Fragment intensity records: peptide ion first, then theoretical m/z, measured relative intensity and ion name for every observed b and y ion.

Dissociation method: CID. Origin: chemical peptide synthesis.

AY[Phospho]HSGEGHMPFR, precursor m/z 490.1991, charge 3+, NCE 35
175.119, int 50 y1
275.644, int 30 y4^2+
315.074, int 70 b2
322.187, int 10 y2
344.173, int 100 y5^2+
363.118, int 10 b6^2+
372.684, int 340 y6^2+
391.629, int 30 b7^2+
419.240, int 999 y3
437.205, int 80 y7^2+
452.133, int 90 b3
460.158, int 599 b8^2+
465.716, int 260 y8^2+
509.232, int 230 y9^2+
525.679, int 290 b9^2+
539.165, int 180 b4
550.281, int 380 y4
577.762, int 330 y10^2+
596.186, int 40 b5
647.739, int 50 b11^2+
687.340, int 20 y5
699.276, int 30 y11^2+
725.229, int 140 b6
782.250, int 40 b7
919.309, int 30 b8
930.425, int 10 y8

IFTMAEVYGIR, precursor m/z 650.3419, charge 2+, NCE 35
261.160, int 200 b2
288.203, int 90 y2
345.224, int 430 y3
362.207, int 190 b3
493.248, int 60 b4
508.288, int 509 y4
520.266, int 190 y9^2+
564.285, int 170 b5
593.800, int 80 y10^2+
607.356, int 290 y5
693.328, int 120 b6
736.399, int 519 y6
792.396, int 240 b7
807.436, int 579 y7
938.476, int 350 y8
955.459, int 250 b8
1012.481, int 80 b9
1039.524, int 999 y9
1125.565, int 140 b10
1186.593, int 40 y10

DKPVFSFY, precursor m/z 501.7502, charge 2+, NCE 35
182.081, int 400 y1
244.129, int 180 b2
329.150, int 240 y2
411.213, int 60 b7^2+
416.182, int 240 y3
440.250, int 260 b4
444.237, int 10 y7^2+
563.250, int 280 y4
587.319, int 300 b5
674.351, int 230 b6
759.371, int 689 y6
821.419, int 999 b7

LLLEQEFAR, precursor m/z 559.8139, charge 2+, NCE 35
175.119, int 20 y1
227.175, int 260 b2
246.156, int 50 y2
340.259, int 80 b3
393.224, int 110 y3
446.730, int 390 y7^2+
469.302, int 100 b4
503.272, int 110 y8^2+
522.267, int 130 y4
597.361, int 50 b5
650.326, int 300 y5
726.403, int 50 b6
779.368, int 430 y6
873.472, int 40 b7
892.452, int 999 y7
944.509, int 60 b8
1005.536, int 40 y8

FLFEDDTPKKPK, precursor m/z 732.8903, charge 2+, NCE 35
244.166, int 340 y2
261.160, int 160 b2
372.261, int 180 y3
407.245, int 20 y7^2+
408.228, int 100 b3
464.759, int 60 y8^2+
529.280, int 160 y9^2+
537.271, int 160 b4
597.408, int 559 y5
602.814, int 999 y10^2+
611.311, int 100 b10^2+
652.298, int 100 b5
659.838, int 360 b11^2+
698.456, int 739 y6
767.325, int 240 b6
813.483, int 340 y7
868.372, int 220 b7
928.510, int 380 y8
1057.552, int 300 y9
1093.520, int 80 b9
1204.621, int 420 y10
1221.615, int 979 b10
1317.705, int 80 y11
1318.668, int 80 b11

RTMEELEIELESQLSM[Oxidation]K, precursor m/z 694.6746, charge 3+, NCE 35
294.148, int 90 y2
381.180, int 480 y3
419.702, int 20 y7^2+
445.208, int 40 b7^2+
476.244, int 80 y8^2+
494.264, int 220 y4
501.750, int 110 b8^2+
518.239, int 20 b4
540.766, int 30 y9^2+
566.271, int 410 b9^2+
597.308, int 40 y10^2+
622.323, int 330 y5
647.282, int 40 b5
661.829, int 20 y11^2+
687.334, int 80 b11^2+
709.355, int 420 y6
730.851, int 160 b12^2+
760.366, int 50 b6
794.880, int 220 b13^2+
838.398, int 400 y7
847.414, int 20 y14^2+
851.422, int 999 b14^2+
889.408, int 200 b7
894.938, int 220 b15^2+
912.934, int 20 y15^2+
951.482, int 120 y8
968.456, int 330 b16^2+
1002.492, int 160 b8
1080.524, int 70 y9
1131.535, int 190 b9
1244.619, int 40 b10
1373.662, int 10 b11

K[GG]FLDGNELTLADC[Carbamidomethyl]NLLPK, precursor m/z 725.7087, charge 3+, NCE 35
244.166, int 190 y2
357.250, int 110 y3
390.214, int 10 b2
470.334, int 10 y4
503.298, int 20 b3
516.261, int 10 b8^2+
522.281, int 20 y9^2+
566.785, int 40 b9^2+
572.805, int 30 y10^2+
584.377, int 20 y5
623.327, int 60 b10^2+
658.846, int 60 b11^2+
693.869, int 20 y12^2+
716.359, int 70 b12^2+
744.407, int 40 y6
789.389, int 20 b6
796.375, int 20 b13^2+
853.396, int 30 b14^2+
859.434, int 120 y7
909.938, int 320 b15^2+
918.432, int 20 b7
930.471, int 140 y8
966.990, int 999 y17^2+
1015.007, int 10 b17^2+
1031.516, int 30 b8
1043.555, int 20 y9
1132.563, int 20 b9
1144.603, int 20 y10
1245.647, int 10 b10

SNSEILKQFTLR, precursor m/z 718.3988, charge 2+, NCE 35
288.203, int 170 y2
289.114, int 10 b3
389.251, int 500 y3
418.157, int 30 b4
453.282, int 70 y7^2+
531.241, int 40 b5
536.319, int 589 y4
574.345, int 30 y9^2+
574.801, int 20 b10^2+
617.861, int 20 y10^2+
631.343, int 210 b11^2+
644.325, int 20 b6
664.378, int 999 y5
674.883, int 50 y11^2+
772.420, int 370 b7
792.473, int 20 y6
900.479, int 170 b8
905.557, int 30 y7
1047.547, int 230 b9
1148.595, int 120 b10
1261.679, int 180 b11

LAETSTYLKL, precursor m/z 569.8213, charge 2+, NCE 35
185.128, int 210 b2
260.197, int 420 y2
314.171, int 130 b3
373.281, int 120 y3
415.219, int 140 b4
477.761, int 140 y8^2+
502.251, int 60 b5
504.274, int 390 b9^2+
513.279, int 30 y9^2+
536.344, int 160 y4
603.298, int 60 b6
637.392, int 190 y5
724.424, int 330 y6
766.362, int 110 b7
825.472, int 539 y7
879.446, int 709 b8
954.514, int 999 y8
1007.541, int 290 b9
1025.551, int 170 y9